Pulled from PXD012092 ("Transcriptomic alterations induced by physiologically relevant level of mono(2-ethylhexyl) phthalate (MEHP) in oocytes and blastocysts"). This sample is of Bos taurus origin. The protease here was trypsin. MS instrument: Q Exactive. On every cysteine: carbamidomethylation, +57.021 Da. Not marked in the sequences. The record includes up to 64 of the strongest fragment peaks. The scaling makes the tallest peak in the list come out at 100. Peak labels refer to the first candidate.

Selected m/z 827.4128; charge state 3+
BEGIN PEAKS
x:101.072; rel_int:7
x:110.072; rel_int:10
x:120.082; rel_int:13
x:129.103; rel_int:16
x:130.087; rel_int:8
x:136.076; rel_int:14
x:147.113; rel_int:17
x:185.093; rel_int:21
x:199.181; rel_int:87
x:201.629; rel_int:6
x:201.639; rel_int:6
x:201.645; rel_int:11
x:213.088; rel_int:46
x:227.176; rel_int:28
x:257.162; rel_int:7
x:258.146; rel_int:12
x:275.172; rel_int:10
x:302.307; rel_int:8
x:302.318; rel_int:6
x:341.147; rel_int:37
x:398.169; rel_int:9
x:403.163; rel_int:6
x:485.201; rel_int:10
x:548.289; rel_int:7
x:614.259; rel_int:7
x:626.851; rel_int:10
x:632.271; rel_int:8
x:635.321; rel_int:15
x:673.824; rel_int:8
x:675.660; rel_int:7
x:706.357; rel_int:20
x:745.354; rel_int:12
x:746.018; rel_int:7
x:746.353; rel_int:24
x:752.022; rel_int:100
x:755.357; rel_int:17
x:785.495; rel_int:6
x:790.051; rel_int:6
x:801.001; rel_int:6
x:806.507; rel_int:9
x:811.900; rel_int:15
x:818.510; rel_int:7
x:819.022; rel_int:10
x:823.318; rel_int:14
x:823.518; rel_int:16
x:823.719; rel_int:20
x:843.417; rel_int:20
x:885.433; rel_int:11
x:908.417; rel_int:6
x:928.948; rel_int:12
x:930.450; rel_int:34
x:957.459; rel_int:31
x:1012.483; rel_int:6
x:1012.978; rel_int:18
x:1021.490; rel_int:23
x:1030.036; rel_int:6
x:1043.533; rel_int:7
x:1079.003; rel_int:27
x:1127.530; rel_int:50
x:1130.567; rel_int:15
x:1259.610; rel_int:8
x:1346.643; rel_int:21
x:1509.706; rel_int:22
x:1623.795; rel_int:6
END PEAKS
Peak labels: 147.113 y1 +K | 275.172 y2 +Q | 548.289 y4 +CL | 635.321 y5 +S | 706.357 y6 +A | 843.417 y7 +H | 930.450 y8 +S | 1043.533 y9 +L | 1130.567 y10 +S | 1259.610 y11 +E | 1346.643 y12 +S | 673.824 y12 2+ | 1509.706 y13 +Y | 755.357 y13 2+ | 811.900 y14 2+ +L | 885.433 y15 2+ +F | 928.948 y16 2+ +S | 957.459 y17 2+ +G | 1021.490 y18 2+ +Q | 1079.003 y19 2+ +D | 1127.530 y20 2+ +P | 752.022 y20 3+ | 227.176 b2 +LL | 129.103 y1-H2O | 130.087 y1-NH3 | 257.162 y2-H2O | 258.146 y2-NH3 | 746.353 y13-H2O 2+ | 1012.483 y18-H2O 2+ | 1012.978 y18-NH3 2+ | 199.181 a2 | 185.093 int PD-CO | 213.088 int PD | 341.147 int PDQ | 398.169 int PDQG | 485.201 int PDQGS | 632.271 int PDQGSF | 101.072 imm. Q | 110.072 imm. H | 120.082 imm. F | 136.076 imm. Y
Possible peptides:
* LLPDQGSFLYSESLSHASCLQK, 0.99
Modifications: only the fixed ones | Formula: C109H170N28O36S | Theoretical neutral mass: 2479.2053 Da | Explained intensity: 82% | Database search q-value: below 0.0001 | Precursor neutral mass: 2479.217 Da